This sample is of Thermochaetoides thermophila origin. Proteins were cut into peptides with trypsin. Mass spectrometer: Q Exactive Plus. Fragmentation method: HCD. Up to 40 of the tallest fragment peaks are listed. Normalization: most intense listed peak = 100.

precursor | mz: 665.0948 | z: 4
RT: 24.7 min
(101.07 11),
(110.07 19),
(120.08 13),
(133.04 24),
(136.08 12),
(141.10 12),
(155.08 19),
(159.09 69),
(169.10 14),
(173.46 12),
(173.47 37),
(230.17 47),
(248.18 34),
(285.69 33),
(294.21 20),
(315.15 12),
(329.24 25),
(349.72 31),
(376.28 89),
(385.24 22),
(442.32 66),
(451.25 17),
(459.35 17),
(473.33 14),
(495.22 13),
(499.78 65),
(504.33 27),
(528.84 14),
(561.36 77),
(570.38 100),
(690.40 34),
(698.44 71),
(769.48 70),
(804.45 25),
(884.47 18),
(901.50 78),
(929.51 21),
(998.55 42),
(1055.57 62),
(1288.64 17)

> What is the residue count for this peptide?
Length: 20 residues.

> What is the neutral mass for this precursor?
2656.350 Da = 4 × (m/z − 1.00728).

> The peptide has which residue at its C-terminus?
Lysine, K.

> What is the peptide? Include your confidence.
[TMT6plex]-VLQQAC[Carbamidomethyl]SSGQWQGPPNEGQK[TMT6plex] (prob. 99%)

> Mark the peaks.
[(570.38, "b3"), (376.28, "y1"), (901.50, "y6"), (561.36, "y3"), (698.44, "b4"), (769.48, "b5"), (159.09, "imm W"), (442.32, "b2"), (499.78, "y7^2"), (1055.57, "y8"), (230.17, "cleaved tag"), (998.55, "y7"), (690.40, "y4"), (504.33, "y2"), (329.24, "b1"), (804.45, "y5"), (133.04, "imm C(cam)"), (929.51, "b6"), (155.08, "internal-GP"), (884.47, "y6-NH3"), (451.25, "y6^2"), (1288.64, "b10"), (495.22, "internal-PPNEG"), (315.15, "internal-QW"), (101.07, "imm Q")]

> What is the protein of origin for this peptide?
lytic cellulose monooxygenase (C4-dehydrogenating) (CTHT_0031380, G0S4L0, Chaetomium thermophilum), residues 333 to 352.

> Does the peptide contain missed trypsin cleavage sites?
Missed sites: 0.

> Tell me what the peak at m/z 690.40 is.
Assignment for m/z 690.40: y4, i.e. the last 4 residues (EGQK), charge 1+.

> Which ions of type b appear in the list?
b1, b2, b3, b4, b5, b6 and b10.